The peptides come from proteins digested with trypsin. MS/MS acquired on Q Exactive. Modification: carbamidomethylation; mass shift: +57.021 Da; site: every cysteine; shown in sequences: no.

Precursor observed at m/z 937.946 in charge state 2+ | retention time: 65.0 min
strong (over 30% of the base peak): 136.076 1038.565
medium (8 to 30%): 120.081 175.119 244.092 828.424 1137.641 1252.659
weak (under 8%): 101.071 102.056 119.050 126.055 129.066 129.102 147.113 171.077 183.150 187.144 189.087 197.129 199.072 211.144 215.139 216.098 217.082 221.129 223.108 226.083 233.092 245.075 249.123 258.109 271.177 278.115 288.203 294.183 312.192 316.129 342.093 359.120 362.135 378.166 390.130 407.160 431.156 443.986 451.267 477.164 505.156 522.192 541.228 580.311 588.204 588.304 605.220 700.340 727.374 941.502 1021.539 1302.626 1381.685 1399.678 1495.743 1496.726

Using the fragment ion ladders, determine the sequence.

Precursor m/z = 937.946, charge = 2+, neutral mass = 1873.877 Da.

Beginning at water plus a proton (19.018), read the y ions from the C-terminus:
y1 175.119: +156.101 = R
y2 288.203: +113.084 = L/I
y3 451.267: +163.064 = Y
y4 580.311: +129.044 = E
y5 727.374: +147.063 = F
y6 828.424: +101.050 = T
y7 941.502: +113.078 = L/I
y8 1038.565: +97.063 = P
y9 1137.641: +99.076 = V
y10 1252.659: +115.018 = D
y12 1495.743: +243.084 = a gap, perhaps D + Q, or E + N, or G + W
Step from the final y ion to the whole peptide (MH+): 379.14 = a gap that this step does not resolve

The steps fix (379.14 Da)(243.084 Da)DVPLTFEYLR, where a mass stands for residues that they leave open. Mass does not tell L from I, so L stands for either.

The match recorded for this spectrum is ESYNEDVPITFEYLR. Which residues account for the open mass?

379.14 = ESY (calculated 379.138)
243.084 = NE (calculated 243.086)
Total: 1873.873 Da calculated, 1873.877 Da from the precursor.

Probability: 99%
Peaks accounted for:
175.119	y1
288.203	y2
451.267	y3
580.311	y4
727.374	y5
828.424	y6
941.502	y7
1038.565	y8
1137.641	y9
1252.659	y10
1495.743	y12
217.082	b2
271.177	y2-NH3
1021.539	y8-NH3
199.072	b2-H2O
362.135	b3-H2O
477.164	b4-NH3
605.220	b5-H2O
102.056	a1
189.087	a2
183.150	int PI-CO
187.144	int IT-CO
197.129	int VP
211.144	int PI
215.139	int IT
216.098	int NE-CO
221.129	int TF-CO
226.083	int NE-H2O
244.092	int NE
245.075	int ED
249.123	int TF
278.115	int YN
294.183	int PIT-H2O
312.192	int PIT
359.120	int NED
378.166	int TFE
407.160	int YNE
541.228	int TFEY
588.304	int PITFE
120.081	imm(F)
136.076	imm(Y)